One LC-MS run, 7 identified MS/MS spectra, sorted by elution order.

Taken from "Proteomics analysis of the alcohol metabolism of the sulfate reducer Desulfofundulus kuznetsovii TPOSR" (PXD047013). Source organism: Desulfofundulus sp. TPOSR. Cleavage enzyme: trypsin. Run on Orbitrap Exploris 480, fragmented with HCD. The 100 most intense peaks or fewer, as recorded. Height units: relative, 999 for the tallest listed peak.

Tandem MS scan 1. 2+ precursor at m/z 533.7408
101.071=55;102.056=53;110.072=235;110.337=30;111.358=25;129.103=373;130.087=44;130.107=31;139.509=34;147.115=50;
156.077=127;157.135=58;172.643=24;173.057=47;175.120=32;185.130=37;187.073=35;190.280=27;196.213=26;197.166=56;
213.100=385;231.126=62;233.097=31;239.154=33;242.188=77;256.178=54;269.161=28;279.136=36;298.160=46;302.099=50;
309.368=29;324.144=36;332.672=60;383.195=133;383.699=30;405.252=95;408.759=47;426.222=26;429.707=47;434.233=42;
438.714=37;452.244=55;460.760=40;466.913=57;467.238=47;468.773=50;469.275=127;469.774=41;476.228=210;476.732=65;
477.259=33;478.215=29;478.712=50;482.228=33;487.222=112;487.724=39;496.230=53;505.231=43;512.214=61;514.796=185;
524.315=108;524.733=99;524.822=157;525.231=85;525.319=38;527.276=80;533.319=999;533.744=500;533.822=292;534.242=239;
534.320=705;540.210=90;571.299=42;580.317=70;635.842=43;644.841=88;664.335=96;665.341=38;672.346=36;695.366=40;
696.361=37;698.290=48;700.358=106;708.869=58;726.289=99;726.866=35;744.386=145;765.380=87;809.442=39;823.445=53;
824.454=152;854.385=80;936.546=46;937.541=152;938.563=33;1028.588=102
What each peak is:
213.100: y2 +HG
527.276: y4 +WK
664.335: y5 +H
332.672: y5²⁺
765.380: y6 +T
383.195: y6²⁺
476.228: y8²⁺ +GE
173.057: b2 +DG
302.099: b3 +E
540.210: b5 +TH
726.289: b6 +W
854.385: b7 +K
496.230: b8²⁺ +H
438.714: y7-H2O²⁺
487.222: b8-H2O²⁺
512.214: a5
698.290: a6
524.733: precursor-H2O²⁺
533.744: precursor²⁺
452.244: internal HWK
102.056: E immonium
110.072: H immonium
383.699: y6²⁺+i
476.732: y8²⁺+i
487.724: b8-H2O²⁺+i
525.231: precursor-H2O²⁺+i
534.242: precursor²⁺+i
665.341: y5+i
Peptide: DGETHWKHG - 99%
Modified residues: none | Error: +4.0 ppm | Share of listed intensity explained: 34% | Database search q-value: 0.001

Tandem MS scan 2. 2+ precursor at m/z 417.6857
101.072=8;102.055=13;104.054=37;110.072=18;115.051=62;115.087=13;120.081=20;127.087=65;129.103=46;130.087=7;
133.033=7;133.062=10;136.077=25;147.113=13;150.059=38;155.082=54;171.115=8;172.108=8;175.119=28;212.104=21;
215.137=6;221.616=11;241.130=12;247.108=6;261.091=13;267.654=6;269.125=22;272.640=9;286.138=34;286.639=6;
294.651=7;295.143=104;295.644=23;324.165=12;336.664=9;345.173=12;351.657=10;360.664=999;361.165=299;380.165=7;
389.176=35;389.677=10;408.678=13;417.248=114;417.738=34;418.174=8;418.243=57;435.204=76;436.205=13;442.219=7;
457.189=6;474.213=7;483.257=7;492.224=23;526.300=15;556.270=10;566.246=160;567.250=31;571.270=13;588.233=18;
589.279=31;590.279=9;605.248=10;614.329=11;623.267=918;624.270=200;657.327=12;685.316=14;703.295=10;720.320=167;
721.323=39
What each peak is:
150.059: y1 +M
435.204: y3 +RE
566.246: y4 +M
623.267: y5 +G
720.320: y6 +P
360.664: y6²⁺
389.176: y7²⁺ +G
115.051: b2 +GG
212.104: b3 +P
269.125: b4 +G
556.270: b6 +MR
685.316: b7 +E
261.091: y2-H2O
703.295: y6-NH3
351.657: y6-H2O²⁺
380.165: y7-H2O²⁺
241.130: a4
408.678: precursor-H2O²⁺
127.087: internal GP-CO
155.082: internal GP
345.173: internal GMR
474.213: internal GMRE
571.270: internal PGMRE
102.055: E immonium
104.054: M immonium
361.165: y6²⁺+i
389.677: y7²⁺+i
436.205: y3+i
567.250: y4+i
624.270: y5+i
721.323: y6+i
Peptide: GGPGMREM - 99%
Modified residues: none | Error: +5.3 ppm | Share of listed intensity explained: 81% | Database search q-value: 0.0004

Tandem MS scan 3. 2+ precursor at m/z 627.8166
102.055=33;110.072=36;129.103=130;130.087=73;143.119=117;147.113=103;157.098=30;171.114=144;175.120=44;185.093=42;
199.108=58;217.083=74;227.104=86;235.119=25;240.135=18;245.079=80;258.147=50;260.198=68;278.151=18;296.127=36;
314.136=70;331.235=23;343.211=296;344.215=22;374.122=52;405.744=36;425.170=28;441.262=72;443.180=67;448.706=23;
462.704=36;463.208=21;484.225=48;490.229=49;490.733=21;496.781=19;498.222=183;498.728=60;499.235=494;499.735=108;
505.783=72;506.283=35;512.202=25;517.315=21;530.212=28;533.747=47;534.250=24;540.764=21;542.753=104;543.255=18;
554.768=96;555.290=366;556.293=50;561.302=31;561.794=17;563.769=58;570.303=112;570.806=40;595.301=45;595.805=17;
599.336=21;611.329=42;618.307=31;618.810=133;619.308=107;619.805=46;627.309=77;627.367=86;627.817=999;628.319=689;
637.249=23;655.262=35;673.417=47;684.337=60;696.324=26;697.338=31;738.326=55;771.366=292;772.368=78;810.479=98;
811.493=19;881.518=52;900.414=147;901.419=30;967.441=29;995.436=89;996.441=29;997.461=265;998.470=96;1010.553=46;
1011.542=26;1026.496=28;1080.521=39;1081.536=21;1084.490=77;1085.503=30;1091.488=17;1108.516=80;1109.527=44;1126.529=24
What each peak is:
147.113: y1 +K
260.198: y2 +L
331.235: y3 +A
517.315: y4 +W
673.417: y5 +R
810.479: y6 +H
405.744: y6²⁺
881.518: y7 +A
441.262: y7²⁺
1010.553: y8 +E
505.783: y8²⁺
570.303: y9²⁺ +E
245.079: b2 +DE
374.122: b3 +E
738.326: b6 +AHR
462.704: b7²⁺ +W
995.436: b8 +A
498.222: b8²⁺
1108.516: b9 +L
554.768: b9²⁺
129.103: y1-H2O
130.087: y1-NH3
496.781: y8-H2O²⁺
561.302: y9-H2O²⁺
561.794: y9-NH3²⁺
1091.488: b9-NH3
217.083: a2
967.441: a8
1080.521: a9
618.810: precursor-H2O²⁺
627.817: precursor²⁺
102.055: E immonium
110.072: H immonium
463.208: b7²⁺+i
498.728: b8²⁺+i
506.283: y8²⁺+i
570.806: y9²⁺+i
619.308: precursor-H2O²⁺+i
619.805: precursor-H2O²⁺+2i
628.319: precursor²⁺+i
996.441: b8+i
1109.527: b9+i
Peptide: DEEAHRWALK - 99%
Modified residues: none | Error: +2.7 ppm | Share of listed intensity explained: 49% | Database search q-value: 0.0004

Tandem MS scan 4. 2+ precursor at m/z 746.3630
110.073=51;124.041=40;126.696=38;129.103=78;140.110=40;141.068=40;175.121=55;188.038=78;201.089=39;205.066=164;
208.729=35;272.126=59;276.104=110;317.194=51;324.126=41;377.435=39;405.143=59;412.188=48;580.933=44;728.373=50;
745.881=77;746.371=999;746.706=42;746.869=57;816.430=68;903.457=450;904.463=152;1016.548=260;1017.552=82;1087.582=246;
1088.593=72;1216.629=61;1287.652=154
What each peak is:
175.121: y1 +R
317.194: y3 +AA
816.430: y7
903.457: y8 +S
1016.548: y9 +I
1087.582: y10 +A
1216.629: y11 +E
1287.652: y12 +A
205.066: b2 +GM[Oxidation]
276.104: b3 +A
405.143: b4 +E
141.068: b2-CH4SO
412.188: b5-CH4SO
746.371: precursor²⁺
201.089: internal AE
272.126: internal AEA
746.869: precursor²⁺+i
904.463: y8+i
1017.552: y9+i
1088.593: y10+i
Peptide: GM[Oxidation]AEAISEQELAAR - 99%
Modified residues: oxidation on M2 | Error: +5.3 ppm | Share of listed intensity explained: 83% | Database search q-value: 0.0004

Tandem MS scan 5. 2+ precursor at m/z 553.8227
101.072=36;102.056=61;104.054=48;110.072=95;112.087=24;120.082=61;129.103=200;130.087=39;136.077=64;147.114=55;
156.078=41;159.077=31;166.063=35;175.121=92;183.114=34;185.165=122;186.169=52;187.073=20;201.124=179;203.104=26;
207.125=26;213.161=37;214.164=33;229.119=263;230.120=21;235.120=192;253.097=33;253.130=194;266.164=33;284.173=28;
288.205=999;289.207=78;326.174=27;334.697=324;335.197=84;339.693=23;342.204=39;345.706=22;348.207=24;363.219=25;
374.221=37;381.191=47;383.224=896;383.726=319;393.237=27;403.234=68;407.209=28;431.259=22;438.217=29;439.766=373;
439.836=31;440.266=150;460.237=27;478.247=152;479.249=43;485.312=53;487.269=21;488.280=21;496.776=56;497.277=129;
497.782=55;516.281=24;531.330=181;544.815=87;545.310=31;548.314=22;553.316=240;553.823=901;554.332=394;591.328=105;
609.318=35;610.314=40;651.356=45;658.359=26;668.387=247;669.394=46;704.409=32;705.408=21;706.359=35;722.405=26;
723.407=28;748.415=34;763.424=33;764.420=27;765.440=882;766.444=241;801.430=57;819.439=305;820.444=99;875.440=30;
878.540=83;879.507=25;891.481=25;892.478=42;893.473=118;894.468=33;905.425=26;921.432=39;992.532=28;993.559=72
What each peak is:
175.121: y1 +R
288.205: y2 +L
403.234: y3 +D
531.330: y4 +K
668.387: y5 +H
334.697: y5²⁺
765.440: y6 +P
383.224: y6²⁺
439.766: y7²⁺ +L
993.559: y8 +D
497.277: y8²⁺
229.119: b2 +LD
342.204: b3 +L
704.409: b6 +PHK
819.439: b7 +D
651.356: y5-NH3
748.415: y6-NH3
374.221: y6-H2O²⁺
488.280: y8-H2O²⁺
801.430: b7-H2O
201.124: a2
544.815: precursor-H2O²⁺
545.310: precursor-NH3²⁺
553.823: precursor²⁺
207.125: internal PH-CO
235.120: internal PH
266.164: internal HK
326.174: internal DLP
348.207: internal LPH
363.219: internal PHK
381.191: internal HKD
591.328: internal PHKDL
110.072: H immonium
112.087: R-NH3 immonium
289.207: y2+i
335.197: y5²⁺+i
383.726: y6²⁺+i
440.266: y7²⁺+i
497.782: y8²⁺+i
669.394: y5+i
705.408: b6+i
766.444: y6+i
820.444: b7+i
Peptide: LDLPHKDLR - 99%
Modified residues: none | Error: +5.8 ppm | Share of listed intensity explained: 71% | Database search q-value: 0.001

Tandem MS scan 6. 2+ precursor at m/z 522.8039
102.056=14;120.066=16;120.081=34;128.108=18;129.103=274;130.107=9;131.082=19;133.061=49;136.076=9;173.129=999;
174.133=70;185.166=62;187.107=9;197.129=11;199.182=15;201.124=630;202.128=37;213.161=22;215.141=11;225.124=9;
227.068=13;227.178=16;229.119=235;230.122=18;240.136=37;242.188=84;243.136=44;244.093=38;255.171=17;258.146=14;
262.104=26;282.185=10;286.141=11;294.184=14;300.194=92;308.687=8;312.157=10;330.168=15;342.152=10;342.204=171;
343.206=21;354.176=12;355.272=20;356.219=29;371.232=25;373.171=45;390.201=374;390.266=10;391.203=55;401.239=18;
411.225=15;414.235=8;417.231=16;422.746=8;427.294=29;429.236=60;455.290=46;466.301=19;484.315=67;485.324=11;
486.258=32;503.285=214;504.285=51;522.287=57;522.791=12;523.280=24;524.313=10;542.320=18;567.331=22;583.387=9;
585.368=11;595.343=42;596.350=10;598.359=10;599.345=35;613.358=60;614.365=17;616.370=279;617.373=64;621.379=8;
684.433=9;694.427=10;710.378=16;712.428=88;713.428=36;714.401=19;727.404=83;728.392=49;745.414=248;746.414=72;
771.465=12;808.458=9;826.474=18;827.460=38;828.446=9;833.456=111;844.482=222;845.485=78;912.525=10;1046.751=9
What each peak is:
133.061: y1 +N
262.104: y2 +E
390.201: y3 +K
503.285: y4 +I
616.370: y5 +L
308.687: y5²⁺
745.414: y6 +E
844.482: y7 +V
422.746: y7²⁺
201.124: b2 +SI
300.194: b3 +V
429.236: b4 +E
542.320: b5 +L
244.093: y2-H2O
373.171: y3-NH3
486.258: y4-NH3
598.359: y5-H2O
599.345: y5-NH3
727.404: y6-H2O
728.392: y6-NH3
826.474: y7-H2O
827.460: y7-NH3
414.235: y7-NH3²⁺
282.185: b3-H2O
411.225: b4-H2O
173.129: a2
401.239: a4
185.166: internal IV-CO
199.182: internal LI-CO
213.161: internal IV
215.141: internal EL-CO
225.124: internal EL-H2O
227.178: internal LI
229.119: internal VE
240.136: internal KE-H2O
242.188: internal IK
243.136: internal EL
258.146: internal KE
342.204: internal IVE
355.272: internal LIK
356.219: internal ELI
371.232: internal IKE
455.290: internal IVEL
484.315: internal ELIK
102.056: E immonium
174.133: a2+i
202.128: b2+i
230.122: internal VE+i
343.206: internal IVE+i
391.203: y3+i
504.285: y4+i
617.373: y5+i
746.414: y6+i
845.485: y7+i
Peptide: SIVELIKEN - 99%
Modified residues: none | Error: +6.7 ppm | Share of listed intensity explained: 81% | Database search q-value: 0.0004

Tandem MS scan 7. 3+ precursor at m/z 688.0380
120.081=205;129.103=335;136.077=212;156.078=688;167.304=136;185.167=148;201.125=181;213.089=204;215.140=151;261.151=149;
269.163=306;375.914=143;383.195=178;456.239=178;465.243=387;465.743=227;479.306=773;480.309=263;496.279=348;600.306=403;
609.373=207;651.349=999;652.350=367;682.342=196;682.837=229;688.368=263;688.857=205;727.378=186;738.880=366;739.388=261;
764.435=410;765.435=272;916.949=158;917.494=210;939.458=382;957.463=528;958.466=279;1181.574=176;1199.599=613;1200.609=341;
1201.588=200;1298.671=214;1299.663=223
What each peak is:
156.078: y1 +H
269.163: y2 +I
479.306: y4 +PL
651.349: y6 +GD
764.435: y7 +I
957.463: b8
1199.599: b10 +IE
600.306: b10²⁺
1298.671: b11 +V
213.089: b2-H2O
939.458: b8-H2O
1181.574: b10-H2O
383.195: internal IGDP
480.309: y4+i
652.350: y6+i
765.435: y7+i
958.466: b8+i
1200.609: b10+i
1299.663: b11+i
Peptide: ETELDRNVIEVIGDPLIH - 90%
Modified residues: none | Error: +8.7 ppm | Share of listed intensity explained: 59% | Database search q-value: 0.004